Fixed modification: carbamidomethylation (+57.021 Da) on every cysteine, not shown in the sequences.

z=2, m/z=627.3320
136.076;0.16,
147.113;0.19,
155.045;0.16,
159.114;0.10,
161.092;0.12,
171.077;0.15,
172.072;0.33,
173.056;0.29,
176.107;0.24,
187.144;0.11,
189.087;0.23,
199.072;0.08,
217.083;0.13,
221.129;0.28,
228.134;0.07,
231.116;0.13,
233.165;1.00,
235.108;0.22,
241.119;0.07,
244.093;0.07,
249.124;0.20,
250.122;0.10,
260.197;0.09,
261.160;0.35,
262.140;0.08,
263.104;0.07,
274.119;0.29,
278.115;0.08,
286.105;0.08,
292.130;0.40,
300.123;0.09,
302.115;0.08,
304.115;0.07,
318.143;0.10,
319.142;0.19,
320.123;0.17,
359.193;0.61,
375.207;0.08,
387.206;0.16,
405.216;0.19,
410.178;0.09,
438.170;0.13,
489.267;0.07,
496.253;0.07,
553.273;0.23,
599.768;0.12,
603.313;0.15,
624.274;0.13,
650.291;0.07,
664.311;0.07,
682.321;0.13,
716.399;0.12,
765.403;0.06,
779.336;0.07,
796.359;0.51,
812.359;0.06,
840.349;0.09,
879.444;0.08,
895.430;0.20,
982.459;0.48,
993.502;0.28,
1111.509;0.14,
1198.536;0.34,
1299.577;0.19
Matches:
- FINYINNDLK (99%)
Precursor mass error: +3.4 ppm; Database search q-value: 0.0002; Order taken from the database: F1-I2
Matched peaks:
233.17 a2
261.16 b2
993.50 y8
147.11 y1
136.08 Y immonium
603.31 y5
716.40 y6
260.20 y2
879.44 b7
375.21 b3
489.27 y4
765.40 b6
Apparently also in the isolation window: GNFLFTSESVNEGHPDK (3+, m/z 626.63): b2 172.07, y2 262.14, b3 319.14, y3 359.19, y4 496.25, y5 553.27, y6 682.32, y7 796.36, y8 895.43, y9 982.46, y10 1111.51, y11 1198.54

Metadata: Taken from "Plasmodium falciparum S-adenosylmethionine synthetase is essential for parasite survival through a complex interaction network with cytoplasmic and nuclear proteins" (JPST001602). The protease used was trypsin. Tandem mass spectra were obtained by HCD.